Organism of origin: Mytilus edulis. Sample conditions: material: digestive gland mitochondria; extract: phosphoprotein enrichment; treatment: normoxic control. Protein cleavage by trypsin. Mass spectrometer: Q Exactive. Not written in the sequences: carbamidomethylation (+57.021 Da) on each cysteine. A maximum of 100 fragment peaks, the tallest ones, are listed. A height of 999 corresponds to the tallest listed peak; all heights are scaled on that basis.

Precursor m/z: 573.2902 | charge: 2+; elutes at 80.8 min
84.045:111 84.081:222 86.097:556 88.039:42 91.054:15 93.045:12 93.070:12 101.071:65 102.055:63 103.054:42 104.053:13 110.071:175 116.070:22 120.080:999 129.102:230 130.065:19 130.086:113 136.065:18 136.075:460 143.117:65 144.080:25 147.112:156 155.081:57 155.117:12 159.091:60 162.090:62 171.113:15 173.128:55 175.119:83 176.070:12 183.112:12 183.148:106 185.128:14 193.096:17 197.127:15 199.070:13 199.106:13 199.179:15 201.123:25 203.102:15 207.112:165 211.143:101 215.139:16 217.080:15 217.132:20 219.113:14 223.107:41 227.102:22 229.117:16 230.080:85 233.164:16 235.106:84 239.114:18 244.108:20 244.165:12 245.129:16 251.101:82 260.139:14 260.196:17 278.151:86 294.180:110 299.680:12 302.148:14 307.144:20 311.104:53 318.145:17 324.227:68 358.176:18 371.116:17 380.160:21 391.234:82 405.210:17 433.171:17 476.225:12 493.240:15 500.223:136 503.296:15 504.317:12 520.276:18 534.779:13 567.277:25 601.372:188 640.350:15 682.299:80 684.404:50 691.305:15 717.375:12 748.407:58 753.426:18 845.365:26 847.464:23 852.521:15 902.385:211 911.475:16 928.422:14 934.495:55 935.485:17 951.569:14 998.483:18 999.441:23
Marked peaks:
- y1, 147.11
- y2, 278.15
- y3, 391.23
- y4, 504.32
- y5, 601.37
- y6, 748.41
- y7, 911.48
- b2, 235.11
- y1-H2O, 129.10
- y1-NH3, 130.09
- y2-H2O, 260.14
- y6-CH4SO, 684.40
- y7-CH4SO, 847.46
- b3-H2O, 380.16
- a2, 207.11
- internal PI-CO, 183.15
- internal PI, 211.14
- internal SY-CO, 223.11
- internal SY, 251.10
- internal YM(ox), 311.10
- internal PII, 324.23
- internal M(ox)PI, 358.18
- immonium K-NH3, 84.08
- immonium L/I, 86.10
- immonium M, 104.05
- immonium F, 120.08
- immonium Y, 136.08
Top candidate: FSYM(ox)PIIMK, probability 99%
Formula: C54H84N10O13S2; Error: -0.2 ppm; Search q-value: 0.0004; Neutral mass: 1144.566 Da
Apparently also in the isolation window: FPGYDGSEFK/2 at m/z 573.76, with b2 245.13, y2 294.18, b3 302.15, y5 567.28, y6 682.30, y7 845.37, y8 902.39, y9 999.44